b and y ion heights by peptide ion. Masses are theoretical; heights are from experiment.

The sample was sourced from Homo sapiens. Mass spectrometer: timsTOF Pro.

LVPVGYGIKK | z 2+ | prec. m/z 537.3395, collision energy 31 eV
275.208;17 y2
388.292;15 y3
445.313;26 y4
608.377;15 y5
665.398;37 y6
764.466;21 y7
861.519;100 y8

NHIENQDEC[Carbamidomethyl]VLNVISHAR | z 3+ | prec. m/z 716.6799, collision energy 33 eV
252.109;32 b2
365.193;33 b3
383.215;30 y3
426.186;81 b7^2+
470.247;41 y4
490.707;100 b8^2+
494.236;48 b4
570.722;60 b9^2+
583.331;49 y5
584.816;50 y10^2+
608.279;9 b5
620.257;26 b10^2+
682.399;60 y6
736.337;58 b6
783.354;35 b13^2+
796.442;84 y7
851.364;35 b7
892.423;43 y15^2+
909.526;16 y8
948.965;20 y16^2+
980.407;43 b8
1008.595;16 y9
1140.438;77 b9
1168.625;45 y10
1239.506;17 b10
1352.590;7 b11
1565.701;8 b13

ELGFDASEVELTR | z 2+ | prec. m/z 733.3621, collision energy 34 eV
276.167;65 y2
389.251;64 y3
447.224;67 b4
518.293;92 y4
562.251;78 b5
617.362;100 y5
633.288;78 b6
746.404;57 y6
833.436;59 y7
904.473;70 y8
1019.500;66 y9
1077.474;18 b10
1166.569;28 y10
1190.558;51 b11
1223.590;36 y11

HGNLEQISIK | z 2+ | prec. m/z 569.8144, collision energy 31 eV
347.229;45 y3
460.313;52 y4
551.257;100 b5
588.372;33 y5
679.316;41 b6
792.400;8 b7
879.432;40 b8
944.541;9 y8

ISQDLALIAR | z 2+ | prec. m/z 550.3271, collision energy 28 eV
359.240;43 y3
444.209;46 b4
472.324;100 y4
543.361;39 y5
628.330;39 b6
656.445;52 y6
741.414;27 b7
771.472;37 y7
854.498;49 b8
899.531;53 y8
986.563;65 y9